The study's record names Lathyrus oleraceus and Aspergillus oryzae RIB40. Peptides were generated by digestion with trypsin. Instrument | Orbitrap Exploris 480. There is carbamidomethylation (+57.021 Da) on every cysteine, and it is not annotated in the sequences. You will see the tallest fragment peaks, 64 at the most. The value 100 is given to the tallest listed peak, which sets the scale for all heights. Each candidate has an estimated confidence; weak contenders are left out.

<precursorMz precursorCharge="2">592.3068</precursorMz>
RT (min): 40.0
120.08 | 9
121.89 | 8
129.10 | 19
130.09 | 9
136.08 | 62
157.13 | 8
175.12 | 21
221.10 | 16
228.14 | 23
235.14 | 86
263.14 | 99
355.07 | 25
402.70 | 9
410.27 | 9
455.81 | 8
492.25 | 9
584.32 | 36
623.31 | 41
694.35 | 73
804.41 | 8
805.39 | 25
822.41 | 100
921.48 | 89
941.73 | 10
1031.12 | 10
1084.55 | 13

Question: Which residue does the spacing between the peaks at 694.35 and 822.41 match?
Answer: Peak-to-peak difference 128.06; matches glutamine (Q), residue mass 128.06.

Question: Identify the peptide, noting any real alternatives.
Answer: VYVQAGIYDR
P(correct): 0.99
Other possibilities: none

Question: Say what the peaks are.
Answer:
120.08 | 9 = ?
121.89 | 8 = ?
129.10 | 19 = ?
130.09 | 9 = ?
136.08 | 62 = imm. Y
157.13 | 8 = ?
175.12 | 21 = y1
221.10 | 16 = ?
228.14 | 23 = VQ internal
235.14 | 86 = a2
263.14 | 99 = b2
355.07 | 25 = ?
402.70 | 9 = y7-18^2
410.27 | 9 = ?
455.81 | 8 = ?
492.25 | 9 = ?
584.32 | 36 = ?
623.31 | 41 = y5
694.35 | 73 = y6
804.41 | 8 = ?
805.39 | 25 = y7-17
822.41 | 100 = y7
921.48 | 89 = y8
941.73 | 10 = ?
1031.12 | 10 = ?
1084.55 | 13 = y9

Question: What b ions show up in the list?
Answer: b2.

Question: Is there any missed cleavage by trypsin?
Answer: Count: 0.